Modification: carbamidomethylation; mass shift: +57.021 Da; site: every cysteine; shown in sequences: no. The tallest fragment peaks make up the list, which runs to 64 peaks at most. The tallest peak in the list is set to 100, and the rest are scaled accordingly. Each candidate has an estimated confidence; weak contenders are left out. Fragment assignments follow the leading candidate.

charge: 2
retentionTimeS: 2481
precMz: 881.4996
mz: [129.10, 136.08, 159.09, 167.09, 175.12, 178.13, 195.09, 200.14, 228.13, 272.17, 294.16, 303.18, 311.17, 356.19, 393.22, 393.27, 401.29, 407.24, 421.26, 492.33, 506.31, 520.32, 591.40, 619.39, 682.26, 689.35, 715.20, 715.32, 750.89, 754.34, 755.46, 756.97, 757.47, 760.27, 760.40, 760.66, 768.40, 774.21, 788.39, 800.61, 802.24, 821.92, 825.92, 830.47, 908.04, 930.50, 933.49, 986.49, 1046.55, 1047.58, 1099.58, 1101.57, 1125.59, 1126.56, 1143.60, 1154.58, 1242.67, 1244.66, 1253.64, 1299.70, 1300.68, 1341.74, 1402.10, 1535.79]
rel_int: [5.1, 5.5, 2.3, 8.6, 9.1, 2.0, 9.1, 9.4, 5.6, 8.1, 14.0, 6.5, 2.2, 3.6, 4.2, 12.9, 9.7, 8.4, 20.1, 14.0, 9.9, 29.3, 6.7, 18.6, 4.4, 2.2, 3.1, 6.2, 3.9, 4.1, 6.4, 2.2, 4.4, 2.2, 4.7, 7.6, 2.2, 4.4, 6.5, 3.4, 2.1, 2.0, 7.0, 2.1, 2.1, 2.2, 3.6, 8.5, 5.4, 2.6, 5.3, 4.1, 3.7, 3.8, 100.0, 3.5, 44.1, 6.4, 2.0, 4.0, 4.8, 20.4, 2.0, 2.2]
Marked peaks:
175.12: y1
401.29: y3
830.47: y7
1046.55: y9
1143.60: y10
1242.67: y11
1341.74: y12
768.40: y14^2
421.26: b4
520.32: b5
619.39: b6
1125.59: y10-H2O
1126.56: y10-NH3
492.33: a5
591.40: a6
167.09: internal-GH-CO
195.09: internal-GH
200.14: internal-QV-CO
228.13: internal-QV
294.16: internal-GHV
393.22: internal-GHVV
407.24: internal-IGHV
Top candidate: LIGHVVPSEQVSDILR
Match probability: 99%
Calculated monoisotopic mass: 1760.9785 Da; Precursor mass error: +3.5 ppm; Bond coverage: 8 of 15; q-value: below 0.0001; Neutral mass: 1760.985 Da

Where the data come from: Peptides were produced with trypsin as the protease. Acquisition: HCD on Q Exactive HF.